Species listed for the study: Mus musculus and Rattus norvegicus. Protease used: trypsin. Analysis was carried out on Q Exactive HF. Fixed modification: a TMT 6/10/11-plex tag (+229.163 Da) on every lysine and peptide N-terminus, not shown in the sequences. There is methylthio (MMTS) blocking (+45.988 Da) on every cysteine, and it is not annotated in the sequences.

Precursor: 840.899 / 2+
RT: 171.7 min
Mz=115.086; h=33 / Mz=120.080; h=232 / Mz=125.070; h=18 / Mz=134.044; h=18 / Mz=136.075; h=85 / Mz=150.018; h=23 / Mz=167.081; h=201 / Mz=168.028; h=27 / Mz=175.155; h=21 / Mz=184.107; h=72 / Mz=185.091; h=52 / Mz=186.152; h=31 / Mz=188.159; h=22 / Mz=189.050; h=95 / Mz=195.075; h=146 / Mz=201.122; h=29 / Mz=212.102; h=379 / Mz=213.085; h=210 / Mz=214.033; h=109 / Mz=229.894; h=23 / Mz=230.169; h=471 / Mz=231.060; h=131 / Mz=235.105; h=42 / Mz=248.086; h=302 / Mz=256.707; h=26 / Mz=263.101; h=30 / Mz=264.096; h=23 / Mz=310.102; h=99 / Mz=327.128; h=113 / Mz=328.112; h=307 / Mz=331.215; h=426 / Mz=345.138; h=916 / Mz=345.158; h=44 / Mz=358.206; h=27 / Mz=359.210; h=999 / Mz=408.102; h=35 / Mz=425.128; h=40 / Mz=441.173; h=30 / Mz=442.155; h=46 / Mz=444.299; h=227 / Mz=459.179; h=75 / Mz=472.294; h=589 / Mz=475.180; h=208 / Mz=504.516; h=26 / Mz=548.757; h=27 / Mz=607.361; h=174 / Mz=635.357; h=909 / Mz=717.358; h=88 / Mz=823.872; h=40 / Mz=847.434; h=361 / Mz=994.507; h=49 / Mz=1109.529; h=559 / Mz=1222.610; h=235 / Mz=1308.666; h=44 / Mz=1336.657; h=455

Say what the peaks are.
imm(F) 120.080
y1 134.044
imm(Y) 136.075
internal-NP-CO 184.107
internal-PD-CO 185.091
internal-NP 212.102
internal-PD 213.085
cleaved tag 230.169
y2-NH3 231.060
internal-DF-CO 235.105
y2 248.086
internal-DF 263.101
y3-H2O 327.128
y3-NH3 328.112
a1 331.215
y3 345.138
b1 359.210
y4-H2O 441.173
y4-NH3 442.155
a2 444.299
y4 459.179
b2 472.294
internal-PDFD 475.180
a3 607.361
b3 635.357
b5 847.434
b6 994.507
b7 1109.529
b8 1222.610
a9 1308.666
b9 1336.657

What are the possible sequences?
ELYPDFDLNPND, 99%

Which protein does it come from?
DNA repair protein SWI5 homolog (Swi5, Q63ZV7, Rattus norvegicus), residues 78 to 89; the same sequence is also encoded elsewhere (other genes: 1).

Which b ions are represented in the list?
b1, b2, b3, b5, b6, b7, b8 and b9.

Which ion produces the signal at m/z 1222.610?
Assignment for m/z 1222.610: b8, i.e. the first 8 residues (ELYPDFDL), charge 1+.